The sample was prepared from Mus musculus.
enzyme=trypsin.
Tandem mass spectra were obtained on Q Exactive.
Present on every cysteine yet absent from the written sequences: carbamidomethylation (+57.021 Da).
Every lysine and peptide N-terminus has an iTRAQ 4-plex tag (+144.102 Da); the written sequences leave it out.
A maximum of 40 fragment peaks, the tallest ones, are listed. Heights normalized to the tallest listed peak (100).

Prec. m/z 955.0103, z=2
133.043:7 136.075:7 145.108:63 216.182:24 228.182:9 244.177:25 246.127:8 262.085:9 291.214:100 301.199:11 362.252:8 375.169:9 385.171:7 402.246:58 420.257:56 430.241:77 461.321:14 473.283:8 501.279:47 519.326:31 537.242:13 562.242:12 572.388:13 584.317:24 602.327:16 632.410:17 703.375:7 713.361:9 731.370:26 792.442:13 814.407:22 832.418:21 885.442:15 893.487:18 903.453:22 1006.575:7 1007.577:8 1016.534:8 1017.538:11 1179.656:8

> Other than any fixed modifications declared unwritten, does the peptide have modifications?
None.

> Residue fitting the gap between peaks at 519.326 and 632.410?
Taking the difference yields 113.084, in agreement with leucine or isoleucine (L/I), residue mass 113.084.

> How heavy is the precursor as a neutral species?
1908.006 Da; that is (m/z − 1.00728) times 2.

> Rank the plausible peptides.
VGEATETALTCLVEK
ID confidence: 0.99

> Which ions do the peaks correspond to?
y1 = 291.214, y2 = 420.257, y3 = 519.326, y4 = 632.410, y5 = 792.442, y6 = 893.487, y7 = 1006.575, b1 = 244.177, b2 = 301.199, b3 = 430.241, b4 = 501.279, b5 = 602.327, b6 = 731.370, b7 = 832.418, b8 = 903.453, b9 = 1016.534, b5-H2O = 584.317, b6-H2O = 713.361, b7-H2O = 814.407, b8-H2O = 885.442, a1 = 216.182, a3 = 402.246, a4 = 473.283, a6 = 703.375, TC internal = 262.085, LTC internal = 375.169, Imm-C(cam) = 133.043, tag ion = 145.108, y7 isotope = 1007.577

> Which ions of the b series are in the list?
b1, b2, b3, b4, b5, b6, b7, b8 and b9.